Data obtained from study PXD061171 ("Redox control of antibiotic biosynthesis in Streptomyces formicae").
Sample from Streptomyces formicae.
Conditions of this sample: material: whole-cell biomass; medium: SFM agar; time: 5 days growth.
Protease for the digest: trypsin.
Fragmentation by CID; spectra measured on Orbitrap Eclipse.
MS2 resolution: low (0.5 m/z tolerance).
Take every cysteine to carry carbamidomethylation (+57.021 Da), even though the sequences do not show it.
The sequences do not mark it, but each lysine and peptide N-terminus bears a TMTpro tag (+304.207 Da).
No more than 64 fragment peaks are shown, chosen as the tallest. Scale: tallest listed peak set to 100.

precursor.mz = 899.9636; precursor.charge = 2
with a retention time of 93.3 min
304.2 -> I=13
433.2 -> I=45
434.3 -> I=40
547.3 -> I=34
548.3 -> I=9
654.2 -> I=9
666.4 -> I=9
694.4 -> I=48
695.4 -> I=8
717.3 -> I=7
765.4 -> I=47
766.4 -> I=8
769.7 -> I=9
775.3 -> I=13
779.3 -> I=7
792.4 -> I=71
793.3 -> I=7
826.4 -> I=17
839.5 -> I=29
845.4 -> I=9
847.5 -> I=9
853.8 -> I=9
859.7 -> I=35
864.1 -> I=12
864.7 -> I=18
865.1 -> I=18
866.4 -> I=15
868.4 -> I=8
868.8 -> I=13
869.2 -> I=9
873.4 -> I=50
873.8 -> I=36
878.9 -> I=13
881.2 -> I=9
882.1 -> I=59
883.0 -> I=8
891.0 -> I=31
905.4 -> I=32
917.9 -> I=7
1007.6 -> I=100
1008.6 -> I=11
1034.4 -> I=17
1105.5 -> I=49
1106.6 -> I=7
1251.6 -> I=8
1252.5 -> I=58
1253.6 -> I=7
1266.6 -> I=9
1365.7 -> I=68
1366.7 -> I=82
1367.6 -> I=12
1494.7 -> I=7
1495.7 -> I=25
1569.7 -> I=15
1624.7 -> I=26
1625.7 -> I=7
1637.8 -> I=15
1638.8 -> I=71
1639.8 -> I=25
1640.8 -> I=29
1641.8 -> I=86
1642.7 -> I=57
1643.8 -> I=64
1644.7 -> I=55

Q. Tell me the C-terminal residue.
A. R, arginine.

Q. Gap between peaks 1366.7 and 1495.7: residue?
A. Gap: 129.0 | Match: glutamate (E) | Residue mass: 129.0

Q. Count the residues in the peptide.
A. Length: 12 residues.

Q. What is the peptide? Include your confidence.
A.
1) ELFAELPFDEER - 0.99

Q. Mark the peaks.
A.
304.2 → y2
433.2 → y3
547.3 → b2
548.3 → y4
666.4 → a3
694.4 → b3
765.4 → b4
766.4 → b4 M+1
775.3 → y6-NH3
792.4 → y6
793.3 → y6 M+1
866.4 → a5
891.0 → precursor-H2O++
905.4 → y7
1007.6 → b6
1008.6 → b6 M+1
1034.4 → y8
1105.5 → y9
1106.6 → y9 M+1
1251.6 → b8
1252.5 → y10
1253.6 → y10 M+1
1365.7 → y11
1366.7 → b9
1367.6 → b9 M+1
1495.7 → b10
1624.7 → b11
1625.7 → b11 M+1

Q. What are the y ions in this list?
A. y2, y3, y4, y6, y7, y8, y9, y10 and y11.

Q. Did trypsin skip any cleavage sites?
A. No missed cleavages.

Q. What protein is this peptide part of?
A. Acetylornithine deacetylase/Succinyl-diaminopimelate desuccinylase-related deacylase (KY5_5305, A0A291QFT8), residues 275 to 286.